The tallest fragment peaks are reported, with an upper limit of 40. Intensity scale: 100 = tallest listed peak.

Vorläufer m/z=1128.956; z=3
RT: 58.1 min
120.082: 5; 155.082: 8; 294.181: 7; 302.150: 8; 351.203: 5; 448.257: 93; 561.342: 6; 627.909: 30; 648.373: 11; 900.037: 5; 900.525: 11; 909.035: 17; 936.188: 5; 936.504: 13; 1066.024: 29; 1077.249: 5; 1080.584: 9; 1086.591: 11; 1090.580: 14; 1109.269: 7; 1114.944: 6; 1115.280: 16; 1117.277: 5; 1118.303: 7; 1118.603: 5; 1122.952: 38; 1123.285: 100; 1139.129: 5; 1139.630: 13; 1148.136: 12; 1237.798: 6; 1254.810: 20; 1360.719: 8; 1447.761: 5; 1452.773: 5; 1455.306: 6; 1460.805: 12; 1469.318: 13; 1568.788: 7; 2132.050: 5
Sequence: RRKLLVFLLDGFRSDYISDEALESLPGFK
Reliability: 0.90
Modified residues: none
Elemental formula: C156H246N40O44
Monoisotopic mass: 3383.8242 Da
Protein: Glycerophosphocholine cholinephosphodiesterase ENPP6 (ENPP6, Q6UWR7)
Location: 23-51
Neutral mass: 3383.846 Da
Residues whose order the peaks leave open: R1-D10, G11-D15, Y16-D19, E20-E23, F28-K29
Interpreted peaks: imm. F at 120.082, int(PG) at 155.082, y2 at 294.181, int(PGF) at 302.150, y3 at 351.203, y4 at 448.257, y5 at 561.342, b10^2 at 627.909, y6 at 648.373, b15-NH3^2 at 900.525, b15^2 at 909.035, y19^2 at 1066.024, y10 at 1090.580, prec-H2O^3 at 1122.952, prec-NH3^3 at 1123.285, b19-H2O^2 at 1139.129, b19-NH3^2 at 1139.630, b19^2 at 1148.136, b10 at 1254.810, b23-NH3^2 at 1360.719, y14 at 1568.788

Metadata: Organism(s): Homo sapiens. Fragmentation was done with HCD.